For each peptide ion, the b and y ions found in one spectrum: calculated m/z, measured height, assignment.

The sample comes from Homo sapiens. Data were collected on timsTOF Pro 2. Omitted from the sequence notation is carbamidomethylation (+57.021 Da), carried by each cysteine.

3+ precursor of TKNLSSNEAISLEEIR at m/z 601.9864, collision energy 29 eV
288.203 704 y2
373.706 424 y6++
437.717 359 b8++
457.277 288 b4
473.235 431 b9++
546.288 611 y4
587.309 568 y10++
631.341 338 b6
659.372 862 y5
745.384 331 b7
746.404 999 y6
859.488 446 y7
874.427 244 b8
930.525 295 y8
945.464 453 b9
1058.548 518 b10
1145.580 338 b11

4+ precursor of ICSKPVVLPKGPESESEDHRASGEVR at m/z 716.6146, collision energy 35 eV
361.154 324 b3
387.714 476 y7++
456.244 999 y8++
489.249 241 b4
547.283 131 y5
590.350 387 b11++
618.321 204 y6
621.795 194 y11++
686.316 309 y12++
729.832 314 y13++
784.439 403 b7
794.353 513 y14++
811.435 314 b15++
842.880 439 y15++
871.390 330 y16++
897.523 246 b8
911.481 235 y8
935.438 241 y17++
976.985 261 b18++
983.964 424 y18++

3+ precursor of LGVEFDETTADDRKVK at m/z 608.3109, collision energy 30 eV
416.238 659 y7++
466.762 863 y8++
517.285 233 y9++
530.377 882 y4
581.807 679 y10++
639.320 572 y11++
712.854 892 y12++
760.431 572 y6
777.376 727 y13++
826.910 999 y14++
855.421 892 y15++
932.516 97 y8
1033.564 427 y9
1162.606 271 y10
1424.702 223 y12

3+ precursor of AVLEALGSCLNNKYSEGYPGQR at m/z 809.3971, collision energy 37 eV
229.130 112 y4++
360.199 301 y3
413.239 402 b4
457.252 865 y4
484.277 547 b5
592.788 508 y10++
597.361 240 b6
620.315 458 y5
649.810 290 y11++
654.382 357 b7
677.337 363 y6
706.831 681 y12++
763.373 380 y13++
767.390 569 b14++
806.379 218 y7
810.906 748 b15++
843.389 363 y14++
886.905 318 y15++
893.411 463 y8
915.415 698 y16++
971.957 508 y17++
985.470 201 b18++
1007.476 999 y18++
1056.474 123 y9
1071.997 564 y19++
1128.539 329 y20++
1184.569 251 y10
1242.615 106 b12